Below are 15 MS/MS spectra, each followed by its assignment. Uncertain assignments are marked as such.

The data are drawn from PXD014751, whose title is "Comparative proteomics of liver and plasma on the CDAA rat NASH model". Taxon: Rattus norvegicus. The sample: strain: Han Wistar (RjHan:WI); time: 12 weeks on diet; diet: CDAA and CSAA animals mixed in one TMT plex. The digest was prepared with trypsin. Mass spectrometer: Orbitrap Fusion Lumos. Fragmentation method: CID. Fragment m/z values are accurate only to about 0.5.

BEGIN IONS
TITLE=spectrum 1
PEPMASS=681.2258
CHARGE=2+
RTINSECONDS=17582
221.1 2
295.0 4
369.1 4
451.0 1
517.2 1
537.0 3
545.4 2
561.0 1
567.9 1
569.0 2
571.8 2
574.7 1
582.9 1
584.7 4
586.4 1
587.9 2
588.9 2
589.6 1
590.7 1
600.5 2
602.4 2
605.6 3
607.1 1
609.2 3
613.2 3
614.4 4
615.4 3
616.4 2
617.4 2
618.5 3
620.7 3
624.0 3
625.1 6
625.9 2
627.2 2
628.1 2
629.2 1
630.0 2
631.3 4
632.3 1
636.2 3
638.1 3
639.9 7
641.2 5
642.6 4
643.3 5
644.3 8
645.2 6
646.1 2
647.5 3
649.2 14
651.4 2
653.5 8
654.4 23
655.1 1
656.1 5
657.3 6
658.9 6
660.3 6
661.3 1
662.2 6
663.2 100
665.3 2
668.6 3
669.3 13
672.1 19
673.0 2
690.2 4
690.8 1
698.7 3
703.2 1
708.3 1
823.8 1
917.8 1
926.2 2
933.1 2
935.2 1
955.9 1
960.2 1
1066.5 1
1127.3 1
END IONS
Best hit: none found

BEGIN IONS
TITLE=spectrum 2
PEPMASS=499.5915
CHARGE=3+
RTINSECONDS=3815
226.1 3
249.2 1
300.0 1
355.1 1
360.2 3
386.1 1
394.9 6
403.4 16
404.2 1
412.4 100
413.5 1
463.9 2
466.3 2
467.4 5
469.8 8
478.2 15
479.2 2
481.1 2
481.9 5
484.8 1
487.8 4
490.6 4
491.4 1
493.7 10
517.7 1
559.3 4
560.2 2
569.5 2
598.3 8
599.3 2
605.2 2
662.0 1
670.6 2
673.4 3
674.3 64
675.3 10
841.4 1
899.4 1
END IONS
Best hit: unknown

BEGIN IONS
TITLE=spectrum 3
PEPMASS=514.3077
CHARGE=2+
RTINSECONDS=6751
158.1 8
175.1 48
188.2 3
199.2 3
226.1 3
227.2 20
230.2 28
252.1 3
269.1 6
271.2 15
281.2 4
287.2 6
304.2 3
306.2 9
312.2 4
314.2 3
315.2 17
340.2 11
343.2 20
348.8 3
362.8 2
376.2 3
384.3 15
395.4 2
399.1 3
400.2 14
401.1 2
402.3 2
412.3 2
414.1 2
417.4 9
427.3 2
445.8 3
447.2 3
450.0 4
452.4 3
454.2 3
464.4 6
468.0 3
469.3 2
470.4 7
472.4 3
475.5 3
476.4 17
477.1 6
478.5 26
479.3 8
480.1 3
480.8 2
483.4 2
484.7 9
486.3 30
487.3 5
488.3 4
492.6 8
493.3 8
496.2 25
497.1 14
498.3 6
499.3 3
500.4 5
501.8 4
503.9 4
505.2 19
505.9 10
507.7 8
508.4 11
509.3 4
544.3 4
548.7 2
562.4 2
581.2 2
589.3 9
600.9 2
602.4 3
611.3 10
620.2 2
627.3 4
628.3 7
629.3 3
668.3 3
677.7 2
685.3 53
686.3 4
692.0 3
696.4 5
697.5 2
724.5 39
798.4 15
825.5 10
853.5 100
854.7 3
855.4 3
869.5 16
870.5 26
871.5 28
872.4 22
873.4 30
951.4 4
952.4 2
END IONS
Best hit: (tmt)-IGNPLER
P(correct): 0.45
Explained peaks:
175.1 y1
304.2 y2
315.2 a1
343.2 b1
400.2 b2
401.1 b2 M+1
417.4 y3
486.3 a3
496.2 b3-H2O or y4-H2O
505.2 prec-H2O²⁺
611.3 b4 or y5-NH3
628.3 y5
629.3 y5 M+1
668.3 y6-NH3
685.3 y6
686.3 y6 M+1
724.5 b5
825.5 a6
853.5 b6

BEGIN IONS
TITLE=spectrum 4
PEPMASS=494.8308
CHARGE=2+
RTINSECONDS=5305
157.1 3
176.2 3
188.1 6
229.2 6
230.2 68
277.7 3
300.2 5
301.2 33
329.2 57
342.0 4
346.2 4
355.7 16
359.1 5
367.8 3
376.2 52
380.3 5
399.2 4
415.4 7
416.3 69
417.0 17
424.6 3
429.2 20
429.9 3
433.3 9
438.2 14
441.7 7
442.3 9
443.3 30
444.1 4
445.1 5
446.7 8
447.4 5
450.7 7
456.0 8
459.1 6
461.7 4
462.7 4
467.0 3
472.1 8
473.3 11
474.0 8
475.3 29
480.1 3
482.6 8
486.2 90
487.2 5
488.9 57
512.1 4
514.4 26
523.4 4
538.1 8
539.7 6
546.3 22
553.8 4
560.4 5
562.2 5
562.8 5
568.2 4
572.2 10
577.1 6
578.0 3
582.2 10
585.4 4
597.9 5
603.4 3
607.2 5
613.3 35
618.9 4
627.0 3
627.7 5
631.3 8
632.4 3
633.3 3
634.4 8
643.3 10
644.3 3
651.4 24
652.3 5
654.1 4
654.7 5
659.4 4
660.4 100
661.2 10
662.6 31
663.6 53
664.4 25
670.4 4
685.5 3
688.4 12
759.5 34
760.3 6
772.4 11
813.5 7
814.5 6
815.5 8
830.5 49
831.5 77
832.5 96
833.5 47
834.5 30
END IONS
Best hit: no confident match

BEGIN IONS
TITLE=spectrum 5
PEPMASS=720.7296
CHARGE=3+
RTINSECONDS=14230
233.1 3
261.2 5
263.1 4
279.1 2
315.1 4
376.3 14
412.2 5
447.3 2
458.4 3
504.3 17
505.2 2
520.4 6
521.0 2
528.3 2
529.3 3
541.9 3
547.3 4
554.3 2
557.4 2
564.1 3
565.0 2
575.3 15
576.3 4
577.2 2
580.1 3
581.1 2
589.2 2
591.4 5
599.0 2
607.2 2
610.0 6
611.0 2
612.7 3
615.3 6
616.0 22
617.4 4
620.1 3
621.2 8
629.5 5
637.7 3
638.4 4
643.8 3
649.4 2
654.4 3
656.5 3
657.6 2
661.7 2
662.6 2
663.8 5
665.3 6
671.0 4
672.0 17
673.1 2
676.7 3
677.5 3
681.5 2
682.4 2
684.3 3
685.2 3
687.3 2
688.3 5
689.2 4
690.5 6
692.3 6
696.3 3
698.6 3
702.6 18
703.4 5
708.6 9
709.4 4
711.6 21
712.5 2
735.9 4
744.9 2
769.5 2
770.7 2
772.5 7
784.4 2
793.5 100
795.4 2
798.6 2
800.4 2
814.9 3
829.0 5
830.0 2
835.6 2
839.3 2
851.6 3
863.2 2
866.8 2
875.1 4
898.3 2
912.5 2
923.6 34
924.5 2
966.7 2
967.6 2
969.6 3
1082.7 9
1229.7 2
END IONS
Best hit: not identified

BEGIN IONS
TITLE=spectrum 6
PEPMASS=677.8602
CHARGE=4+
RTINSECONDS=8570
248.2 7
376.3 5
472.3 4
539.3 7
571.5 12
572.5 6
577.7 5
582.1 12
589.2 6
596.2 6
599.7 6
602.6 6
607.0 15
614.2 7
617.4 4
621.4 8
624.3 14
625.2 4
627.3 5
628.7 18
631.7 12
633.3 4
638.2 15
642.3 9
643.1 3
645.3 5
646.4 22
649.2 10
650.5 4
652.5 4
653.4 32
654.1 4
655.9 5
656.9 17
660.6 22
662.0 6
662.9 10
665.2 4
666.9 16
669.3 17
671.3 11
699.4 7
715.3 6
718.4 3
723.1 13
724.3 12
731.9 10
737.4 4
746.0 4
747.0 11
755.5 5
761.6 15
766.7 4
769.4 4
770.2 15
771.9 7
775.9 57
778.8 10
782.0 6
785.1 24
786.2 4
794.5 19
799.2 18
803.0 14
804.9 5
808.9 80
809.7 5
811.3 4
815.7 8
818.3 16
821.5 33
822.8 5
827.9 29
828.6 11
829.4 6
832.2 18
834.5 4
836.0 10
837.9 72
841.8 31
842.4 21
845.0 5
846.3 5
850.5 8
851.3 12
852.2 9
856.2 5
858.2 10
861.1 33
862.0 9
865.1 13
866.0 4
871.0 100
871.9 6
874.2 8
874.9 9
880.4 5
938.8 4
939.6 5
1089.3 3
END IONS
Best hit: no reliable match

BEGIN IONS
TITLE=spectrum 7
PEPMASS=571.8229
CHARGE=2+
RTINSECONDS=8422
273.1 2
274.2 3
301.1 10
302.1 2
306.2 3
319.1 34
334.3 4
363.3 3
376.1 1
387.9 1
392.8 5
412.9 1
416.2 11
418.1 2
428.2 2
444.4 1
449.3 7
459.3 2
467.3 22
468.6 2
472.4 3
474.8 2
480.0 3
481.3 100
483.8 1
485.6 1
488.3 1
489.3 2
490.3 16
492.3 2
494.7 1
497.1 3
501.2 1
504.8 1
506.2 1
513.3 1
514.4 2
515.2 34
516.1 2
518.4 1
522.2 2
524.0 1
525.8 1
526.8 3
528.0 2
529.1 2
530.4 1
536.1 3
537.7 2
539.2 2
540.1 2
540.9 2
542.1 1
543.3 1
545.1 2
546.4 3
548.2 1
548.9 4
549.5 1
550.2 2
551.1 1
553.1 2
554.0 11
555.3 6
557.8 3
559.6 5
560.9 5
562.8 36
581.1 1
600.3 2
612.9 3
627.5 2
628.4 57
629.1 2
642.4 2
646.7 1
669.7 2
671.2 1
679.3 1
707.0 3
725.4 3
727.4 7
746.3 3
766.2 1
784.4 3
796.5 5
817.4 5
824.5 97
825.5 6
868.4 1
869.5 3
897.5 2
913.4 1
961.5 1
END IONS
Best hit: unassigned

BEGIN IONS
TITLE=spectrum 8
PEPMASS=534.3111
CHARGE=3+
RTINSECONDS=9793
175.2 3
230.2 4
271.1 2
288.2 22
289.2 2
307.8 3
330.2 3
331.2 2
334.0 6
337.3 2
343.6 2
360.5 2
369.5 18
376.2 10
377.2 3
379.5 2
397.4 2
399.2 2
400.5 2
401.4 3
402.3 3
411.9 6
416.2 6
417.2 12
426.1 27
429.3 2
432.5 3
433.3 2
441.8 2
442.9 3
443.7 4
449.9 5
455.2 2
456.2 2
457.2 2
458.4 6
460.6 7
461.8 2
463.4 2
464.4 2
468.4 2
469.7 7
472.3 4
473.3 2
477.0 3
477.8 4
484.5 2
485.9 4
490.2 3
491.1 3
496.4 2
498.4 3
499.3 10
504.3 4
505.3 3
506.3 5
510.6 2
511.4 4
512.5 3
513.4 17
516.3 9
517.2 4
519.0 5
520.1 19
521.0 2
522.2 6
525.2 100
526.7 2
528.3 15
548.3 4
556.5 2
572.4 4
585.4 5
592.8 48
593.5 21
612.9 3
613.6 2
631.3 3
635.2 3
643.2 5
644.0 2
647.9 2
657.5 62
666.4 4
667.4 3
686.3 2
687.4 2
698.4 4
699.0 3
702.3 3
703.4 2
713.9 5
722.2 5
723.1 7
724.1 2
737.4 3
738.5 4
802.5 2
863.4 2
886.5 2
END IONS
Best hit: (tmt)-LDRLTAAVDELR
P(correct): 0.70
Explained peaks:
175.2 y1
288.2 y2
376.2 y10-H2O³⁺ or y10-NH3³⁺
417.2 y3
458.4 b2
528.3 prec-H2O³⁺
592.8 b9²⁺
657.5 b10²⁺

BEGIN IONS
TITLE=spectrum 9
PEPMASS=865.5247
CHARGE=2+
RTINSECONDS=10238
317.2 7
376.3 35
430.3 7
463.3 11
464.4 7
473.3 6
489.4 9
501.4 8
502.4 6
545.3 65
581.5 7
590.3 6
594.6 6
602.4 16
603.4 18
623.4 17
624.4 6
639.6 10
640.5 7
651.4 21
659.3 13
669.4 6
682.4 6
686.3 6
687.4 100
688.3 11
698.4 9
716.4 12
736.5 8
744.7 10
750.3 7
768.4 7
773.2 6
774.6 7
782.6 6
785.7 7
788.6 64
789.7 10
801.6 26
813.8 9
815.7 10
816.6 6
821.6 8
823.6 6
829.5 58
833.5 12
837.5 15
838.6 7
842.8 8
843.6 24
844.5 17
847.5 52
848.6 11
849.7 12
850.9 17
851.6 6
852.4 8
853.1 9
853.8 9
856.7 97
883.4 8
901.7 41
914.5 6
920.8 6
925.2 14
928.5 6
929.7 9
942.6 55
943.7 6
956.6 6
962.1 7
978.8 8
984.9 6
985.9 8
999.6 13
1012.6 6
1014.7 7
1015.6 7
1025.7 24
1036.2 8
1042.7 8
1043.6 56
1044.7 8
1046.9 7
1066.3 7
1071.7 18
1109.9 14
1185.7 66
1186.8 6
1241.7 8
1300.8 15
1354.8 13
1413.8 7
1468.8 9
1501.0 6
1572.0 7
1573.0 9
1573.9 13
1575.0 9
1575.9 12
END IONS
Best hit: (tmt)-LSEQGVLDK(ac)LK(tmt)
P(correct): 0.80
Explained peaks:
376.3 y1
430.3 b2
489.4 y2
659.3 y3 or a4
669.4 b4-H2O
687.4 b4
688.3 b4 M+1
774.6 y4
843.6 b6
856.7 prec-H2O²⁺
928.5 a7
956.6 b7
1025.7 y7-H2O
1043.6 y7
1044.7 y7 M+1
1071.7 b8
1241.7 b9
1300.8 y9
1354.8 b10

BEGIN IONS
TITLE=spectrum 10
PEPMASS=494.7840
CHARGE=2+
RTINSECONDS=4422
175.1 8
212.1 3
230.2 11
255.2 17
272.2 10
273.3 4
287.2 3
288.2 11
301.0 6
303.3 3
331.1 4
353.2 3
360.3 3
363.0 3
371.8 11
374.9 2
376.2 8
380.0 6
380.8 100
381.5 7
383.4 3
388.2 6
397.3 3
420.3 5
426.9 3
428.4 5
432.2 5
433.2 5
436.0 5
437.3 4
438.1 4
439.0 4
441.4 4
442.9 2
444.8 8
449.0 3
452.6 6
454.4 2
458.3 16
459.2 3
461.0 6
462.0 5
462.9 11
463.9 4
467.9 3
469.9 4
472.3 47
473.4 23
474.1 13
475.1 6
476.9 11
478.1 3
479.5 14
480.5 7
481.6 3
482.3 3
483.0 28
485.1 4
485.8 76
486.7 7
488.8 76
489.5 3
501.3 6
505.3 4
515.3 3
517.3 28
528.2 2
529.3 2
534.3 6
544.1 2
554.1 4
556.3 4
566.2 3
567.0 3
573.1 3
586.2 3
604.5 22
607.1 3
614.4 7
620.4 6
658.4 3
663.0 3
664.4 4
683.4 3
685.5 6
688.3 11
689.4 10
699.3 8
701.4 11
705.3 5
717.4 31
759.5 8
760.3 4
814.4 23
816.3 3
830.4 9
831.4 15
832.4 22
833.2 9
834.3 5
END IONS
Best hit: (tmt)-ASESIPR
P(correct): 0.60
Explained peaks:
175.1 y1
255.2 y2-NH3
272.2 y2
360.3 a2
388.2 b2
472.3 y4
485.8 prec-H2O²⁺
517.3 b3
604.5 b4
688.3 y6
699.3 b5-H2O
717.4 b5
814.4 b6

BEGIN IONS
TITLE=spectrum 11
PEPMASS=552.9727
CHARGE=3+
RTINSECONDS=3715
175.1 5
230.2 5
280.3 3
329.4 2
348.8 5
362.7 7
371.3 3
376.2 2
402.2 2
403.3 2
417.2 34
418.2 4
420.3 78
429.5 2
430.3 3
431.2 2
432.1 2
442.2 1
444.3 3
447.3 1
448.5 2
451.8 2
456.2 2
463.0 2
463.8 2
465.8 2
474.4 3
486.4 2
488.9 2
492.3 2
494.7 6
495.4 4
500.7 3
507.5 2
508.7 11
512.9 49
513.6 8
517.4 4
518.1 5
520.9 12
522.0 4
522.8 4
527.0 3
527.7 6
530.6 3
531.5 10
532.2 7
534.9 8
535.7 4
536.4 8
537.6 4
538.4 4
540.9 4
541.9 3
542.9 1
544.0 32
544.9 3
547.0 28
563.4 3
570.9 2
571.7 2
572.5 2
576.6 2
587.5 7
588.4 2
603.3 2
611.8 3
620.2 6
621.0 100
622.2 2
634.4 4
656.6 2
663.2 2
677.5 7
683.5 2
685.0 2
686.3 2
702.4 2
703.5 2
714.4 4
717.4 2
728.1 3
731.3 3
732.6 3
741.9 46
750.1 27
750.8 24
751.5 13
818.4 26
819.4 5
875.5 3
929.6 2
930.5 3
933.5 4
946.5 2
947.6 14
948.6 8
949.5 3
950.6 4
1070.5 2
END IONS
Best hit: (tmt)-K(tmt)HDSGAADLER
P(correct): 0.98
Calculated mass: 1655.8997 Da; Backbone bonds with an ion: 8 of 10
Explained peaks:
175.1 y1
417.2 y3
418.2 y3 M+1
420.3 b3²⁺
532.2 y4
547.0 prec-H2O³⁺
563.4 b7²⁺
587.5 b1
588.4 b1 M+1
621.0 b8²⁺
677.5 b9²⁺
731.3 y7
741.9 b10²⁺
818.4 y8
819.4 y8 M+1
933.5 y9
1070.5 y10

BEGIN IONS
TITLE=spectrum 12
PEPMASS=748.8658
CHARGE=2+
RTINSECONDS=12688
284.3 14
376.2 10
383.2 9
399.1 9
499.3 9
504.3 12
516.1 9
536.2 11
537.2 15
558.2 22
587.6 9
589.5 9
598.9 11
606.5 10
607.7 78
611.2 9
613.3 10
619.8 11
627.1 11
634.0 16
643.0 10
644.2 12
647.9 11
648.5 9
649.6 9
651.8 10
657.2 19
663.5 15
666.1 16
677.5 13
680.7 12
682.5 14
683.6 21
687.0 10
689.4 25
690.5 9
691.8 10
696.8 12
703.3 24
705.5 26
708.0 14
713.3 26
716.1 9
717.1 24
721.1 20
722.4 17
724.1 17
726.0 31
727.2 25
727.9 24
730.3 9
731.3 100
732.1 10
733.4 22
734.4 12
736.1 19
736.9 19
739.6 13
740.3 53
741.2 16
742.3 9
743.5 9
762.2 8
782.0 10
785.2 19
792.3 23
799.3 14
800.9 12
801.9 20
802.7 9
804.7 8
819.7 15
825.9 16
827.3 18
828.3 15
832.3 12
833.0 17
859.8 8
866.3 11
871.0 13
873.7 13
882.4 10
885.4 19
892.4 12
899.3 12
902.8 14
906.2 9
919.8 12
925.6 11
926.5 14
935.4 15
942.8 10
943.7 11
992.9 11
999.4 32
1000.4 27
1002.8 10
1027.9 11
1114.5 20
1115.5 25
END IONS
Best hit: no peptide assigned

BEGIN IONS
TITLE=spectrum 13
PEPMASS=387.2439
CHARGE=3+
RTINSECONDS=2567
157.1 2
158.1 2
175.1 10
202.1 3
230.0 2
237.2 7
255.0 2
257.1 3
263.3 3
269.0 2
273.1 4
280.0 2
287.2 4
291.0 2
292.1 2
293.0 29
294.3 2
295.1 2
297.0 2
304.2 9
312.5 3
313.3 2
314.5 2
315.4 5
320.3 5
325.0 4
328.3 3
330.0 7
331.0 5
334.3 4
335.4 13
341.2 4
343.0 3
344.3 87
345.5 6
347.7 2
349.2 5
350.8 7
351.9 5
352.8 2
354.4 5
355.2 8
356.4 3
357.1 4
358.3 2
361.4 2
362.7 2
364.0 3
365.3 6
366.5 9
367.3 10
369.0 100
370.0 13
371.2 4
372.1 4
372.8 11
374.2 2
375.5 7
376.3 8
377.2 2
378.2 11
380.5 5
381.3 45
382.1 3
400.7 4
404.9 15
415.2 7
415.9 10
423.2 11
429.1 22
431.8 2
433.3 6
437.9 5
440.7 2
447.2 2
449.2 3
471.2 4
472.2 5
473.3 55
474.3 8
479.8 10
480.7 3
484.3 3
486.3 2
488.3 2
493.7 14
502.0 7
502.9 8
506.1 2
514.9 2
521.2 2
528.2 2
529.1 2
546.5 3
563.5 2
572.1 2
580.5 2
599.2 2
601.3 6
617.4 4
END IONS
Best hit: no confident match

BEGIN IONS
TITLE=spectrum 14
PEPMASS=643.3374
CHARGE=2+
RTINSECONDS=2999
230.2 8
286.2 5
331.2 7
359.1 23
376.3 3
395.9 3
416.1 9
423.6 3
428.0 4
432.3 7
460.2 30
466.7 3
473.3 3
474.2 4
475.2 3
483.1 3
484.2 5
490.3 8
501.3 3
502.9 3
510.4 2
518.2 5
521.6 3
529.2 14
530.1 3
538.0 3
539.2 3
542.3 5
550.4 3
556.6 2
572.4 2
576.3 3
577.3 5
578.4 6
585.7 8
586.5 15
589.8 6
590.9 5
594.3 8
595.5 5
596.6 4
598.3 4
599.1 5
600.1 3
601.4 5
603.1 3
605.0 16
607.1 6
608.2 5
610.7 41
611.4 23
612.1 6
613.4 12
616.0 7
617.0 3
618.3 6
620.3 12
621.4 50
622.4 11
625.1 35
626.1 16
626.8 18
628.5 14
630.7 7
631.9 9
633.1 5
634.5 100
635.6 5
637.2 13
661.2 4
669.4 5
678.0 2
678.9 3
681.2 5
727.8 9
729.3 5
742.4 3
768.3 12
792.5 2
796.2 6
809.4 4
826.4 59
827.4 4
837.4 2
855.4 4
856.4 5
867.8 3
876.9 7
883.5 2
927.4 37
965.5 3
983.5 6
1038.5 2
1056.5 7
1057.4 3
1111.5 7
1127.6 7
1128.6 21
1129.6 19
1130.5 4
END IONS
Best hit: (tmt)-ETPPNSQQR
P(correct): 0.98
Calculated mass: 1284.6625 Da; Backbone bonds with an ion: 7 of 8
Explained peaks:
331.2 a1
359.1 b1
432.3 a2
460.2 b2
518.2 y4
529.2 a3
539.2 b3-H2O
634.5 prec-H2O²⁺
729.3 y6
768.3 b5
826.4 y7
837.4 b6-H2O
855.4 b6
927.4 y8
965.5 b7-H2O
983.5 b7
1111.5 b8

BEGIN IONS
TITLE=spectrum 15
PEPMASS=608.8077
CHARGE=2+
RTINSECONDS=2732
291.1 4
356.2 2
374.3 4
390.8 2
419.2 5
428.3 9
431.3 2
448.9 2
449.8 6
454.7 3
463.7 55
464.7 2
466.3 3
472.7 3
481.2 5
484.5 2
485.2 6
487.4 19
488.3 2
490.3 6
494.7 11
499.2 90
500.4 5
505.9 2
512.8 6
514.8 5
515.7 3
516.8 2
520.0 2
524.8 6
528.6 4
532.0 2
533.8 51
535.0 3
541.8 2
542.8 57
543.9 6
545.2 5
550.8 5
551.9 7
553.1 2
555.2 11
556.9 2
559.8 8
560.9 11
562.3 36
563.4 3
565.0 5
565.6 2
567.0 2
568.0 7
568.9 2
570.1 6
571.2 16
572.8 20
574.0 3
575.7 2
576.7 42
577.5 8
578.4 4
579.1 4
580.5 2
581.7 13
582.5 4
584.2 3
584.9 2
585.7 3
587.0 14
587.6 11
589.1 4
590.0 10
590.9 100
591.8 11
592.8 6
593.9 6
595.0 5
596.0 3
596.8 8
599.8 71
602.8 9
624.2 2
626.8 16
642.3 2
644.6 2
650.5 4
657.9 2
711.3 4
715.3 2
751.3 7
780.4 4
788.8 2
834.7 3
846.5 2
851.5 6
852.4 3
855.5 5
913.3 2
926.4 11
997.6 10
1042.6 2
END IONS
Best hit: not identified